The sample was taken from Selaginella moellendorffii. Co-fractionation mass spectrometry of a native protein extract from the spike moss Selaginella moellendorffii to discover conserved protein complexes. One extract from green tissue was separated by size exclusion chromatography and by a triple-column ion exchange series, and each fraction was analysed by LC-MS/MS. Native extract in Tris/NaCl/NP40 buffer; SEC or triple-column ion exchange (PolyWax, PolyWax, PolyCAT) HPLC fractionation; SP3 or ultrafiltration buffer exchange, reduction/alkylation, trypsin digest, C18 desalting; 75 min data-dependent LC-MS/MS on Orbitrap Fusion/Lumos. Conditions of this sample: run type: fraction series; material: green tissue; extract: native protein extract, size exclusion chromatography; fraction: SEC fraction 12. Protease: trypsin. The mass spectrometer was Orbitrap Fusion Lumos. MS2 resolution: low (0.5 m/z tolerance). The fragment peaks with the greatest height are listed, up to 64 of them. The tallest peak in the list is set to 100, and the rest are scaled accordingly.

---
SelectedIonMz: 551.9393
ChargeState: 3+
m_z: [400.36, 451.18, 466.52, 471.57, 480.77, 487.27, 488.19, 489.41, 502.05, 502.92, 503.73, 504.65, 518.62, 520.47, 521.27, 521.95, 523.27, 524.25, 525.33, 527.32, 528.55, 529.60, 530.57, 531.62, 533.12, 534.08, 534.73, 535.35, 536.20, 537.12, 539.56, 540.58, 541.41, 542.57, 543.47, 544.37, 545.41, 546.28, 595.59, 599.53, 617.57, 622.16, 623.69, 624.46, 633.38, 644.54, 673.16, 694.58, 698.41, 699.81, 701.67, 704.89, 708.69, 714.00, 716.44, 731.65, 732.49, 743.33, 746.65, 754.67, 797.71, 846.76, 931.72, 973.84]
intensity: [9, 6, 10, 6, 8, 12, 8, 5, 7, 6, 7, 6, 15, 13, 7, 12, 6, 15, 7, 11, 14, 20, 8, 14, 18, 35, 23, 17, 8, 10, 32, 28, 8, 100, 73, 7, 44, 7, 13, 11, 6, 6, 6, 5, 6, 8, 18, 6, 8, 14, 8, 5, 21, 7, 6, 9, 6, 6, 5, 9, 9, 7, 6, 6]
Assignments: y8++ = 480.77; y11++ = 644.54; b12++ = 673.16; y12++ = 708.69; b13++ = 754.67
Candidate: THQDLVNDNAVHYK
Certainty: near certain, 99%
Molecular formula: C71H108N22O24 | Calculated monoisotopic mass: 1652.7907 Da | Precursor error: +3.3 ppm | Backbone bonds with an ion: 5 of 13 | Observed mass: 1652.796 Da | Stretches of unproven order: T1-H2, D4-V6, N7-H12